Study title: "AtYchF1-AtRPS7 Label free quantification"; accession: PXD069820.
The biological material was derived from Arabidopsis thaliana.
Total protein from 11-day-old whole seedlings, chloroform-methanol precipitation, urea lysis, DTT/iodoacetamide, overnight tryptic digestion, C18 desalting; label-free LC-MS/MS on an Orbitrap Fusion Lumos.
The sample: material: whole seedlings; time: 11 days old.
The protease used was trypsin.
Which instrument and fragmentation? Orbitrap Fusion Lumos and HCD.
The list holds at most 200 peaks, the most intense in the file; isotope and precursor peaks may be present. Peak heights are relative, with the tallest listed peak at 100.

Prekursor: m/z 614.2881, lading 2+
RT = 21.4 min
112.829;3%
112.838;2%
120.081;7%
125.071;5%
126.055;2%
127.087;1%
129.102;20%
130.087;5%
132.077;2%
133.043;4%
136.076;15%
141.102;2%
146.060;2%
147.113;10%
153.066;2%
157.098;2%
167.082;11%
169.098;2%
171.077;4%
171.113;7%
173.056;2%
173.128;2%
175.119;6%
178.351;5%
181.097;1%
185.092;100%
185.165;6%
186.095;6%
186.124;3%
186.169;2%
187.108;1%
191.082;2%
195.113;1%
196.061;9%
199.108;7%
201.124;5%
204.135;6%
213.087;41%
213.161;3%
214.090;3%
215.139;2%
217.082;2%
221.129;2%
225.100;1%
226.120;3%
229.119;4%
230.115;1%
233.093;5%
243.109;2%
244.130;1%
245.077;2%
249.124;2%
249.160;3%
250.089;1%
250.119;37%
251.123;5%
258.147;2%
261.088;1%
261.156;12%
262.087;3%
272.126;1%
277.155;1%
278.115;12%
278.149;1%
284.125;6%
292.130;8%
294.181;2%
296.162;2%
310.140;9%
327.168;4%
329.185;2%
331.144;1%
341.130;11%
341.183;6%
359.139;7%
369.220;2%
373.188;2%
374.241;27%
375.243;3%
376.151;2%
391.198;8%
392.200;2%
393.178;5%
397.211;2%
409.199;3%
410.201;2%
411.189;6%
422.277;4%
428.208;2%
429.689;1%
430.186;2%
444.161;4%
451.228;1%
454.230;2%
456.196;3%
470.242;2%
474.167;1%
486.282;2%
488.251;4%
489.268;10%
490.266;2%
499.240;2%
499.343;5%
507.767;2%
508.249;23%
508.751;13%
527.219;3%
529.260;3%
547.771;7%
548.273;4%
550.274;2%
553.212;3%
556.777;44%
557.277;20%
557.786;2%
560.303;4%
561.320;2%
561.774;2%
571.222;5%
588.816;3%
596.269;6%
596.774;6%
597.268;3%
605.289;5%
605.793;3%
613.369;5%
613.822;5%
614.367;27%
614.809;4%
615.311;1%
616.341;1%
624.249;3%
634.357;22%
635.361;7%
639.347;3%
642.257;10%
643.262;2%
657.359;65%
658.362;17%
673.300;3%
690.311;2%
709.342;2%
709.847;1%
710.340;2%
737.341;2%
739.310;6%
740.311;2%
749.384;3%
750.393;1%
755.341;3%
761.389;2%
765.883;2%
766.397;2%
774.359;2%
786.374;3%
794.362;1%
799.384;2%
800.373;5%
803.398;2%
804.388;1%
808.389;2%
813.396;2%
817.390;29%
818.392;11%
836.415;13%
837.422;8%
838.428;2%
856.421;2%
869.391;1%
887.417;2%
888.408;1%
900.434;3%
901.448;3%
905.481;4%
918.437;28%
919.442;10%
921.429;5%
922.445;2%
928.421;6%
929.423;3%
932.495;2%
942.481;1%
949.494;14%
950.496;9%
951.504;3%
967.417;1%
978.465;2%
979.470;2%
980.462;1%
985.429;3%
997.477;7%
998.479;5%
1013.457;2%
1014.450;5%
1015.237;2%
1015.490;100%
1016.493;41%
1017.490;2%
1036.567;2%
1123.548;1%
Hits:
- DPPTC[+57.0215]PADLGGK 99%
Mods: carbamidomethylation on C5
Formula: C51H82N14O19S
Calculated monoisotopic mass: 1226.5601 Da
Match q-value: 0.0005
Cleavage: one end was not made by the enzyme
Marked peaks: 147.11 is y1 | 204.14 is y2 | 261.16 is y3 | 374.24 is y4 | 489.27 is y5 | 560.30 is y6 | 657.36 is y7 | 329.19 is y7(2+) | 817.39 is y8 | 409.20 is y8(2+) | 918.44 is y9 | 1015.49 is y10 | 508.25 is y10(2+) | 556.78 is y11(2+) | 213.09 is b2 | 310.14 is b3 | 411.19 is b4 | 571.22 is b5 | 739.31 is b7 | 967.42 is b9 | 129.10 is y1-H2O | 130.09 is y1-NH3 | 186.12 is y2-H2O | 187.11 is y2-NH3 | 244.13 is y3-NH3 | 639.35 is y7-H2O | 799.38 is y8-H2O | 900.43 is y9-H2O | 997.48 is y10-H2O | 499.24 is y10-H2O(2+) | 547.77 is y11-H2O(2+) | 292.13 is b3-H2O | 393.18 is b4-H2O | 553.21 is b5-H2O | 185.09 is a2 | 605.29 is p-H2O(2+) | 141.10 is int. PA-CO | 169.10 is int. PA | 171.11 is int. LG | 181.10 is int. PT-H2O | 195.11 is int. PP | 199.11 is int. PT | 201.12 is int. DL-CO | 229.12 is int. DL | 262.09 is int. TC[+57.0215] | 278.15 is int. PPT-H2O | 284.13 is int. PAD | 296.16 is int. PPT | 341.13 is int. PTC[+57.0215]-H2O | 359.14 is int. PTC[+57.0215] | 397.21 is int. PADL | 454.23 is int. PADLG | 642.26 is int. PTC[+57.0215]PAD | 133.04 is immonium C(cam) | 186.10 is a2 isotope | 214.09 is b2 isotope | 375.24 is y4 isotope | 508.75 is y10(2+) isotope | 548.27 is y11-H2O(2+) isotope | 557.28 is y11(2+) isotope | 605.79 is p-H2O(2+) isotope | 643.26 is int. PTC[+57.0215]PAD isotope | 658.36 is y7 isotope | 740.31 is b7 isotope | 818.39 is y8 isotope | 919.44 is y9 isotope | 998.48 is y10-H2O isotope | 1016.49 is y10 isotope | 1017.49 is y10 2nd isotope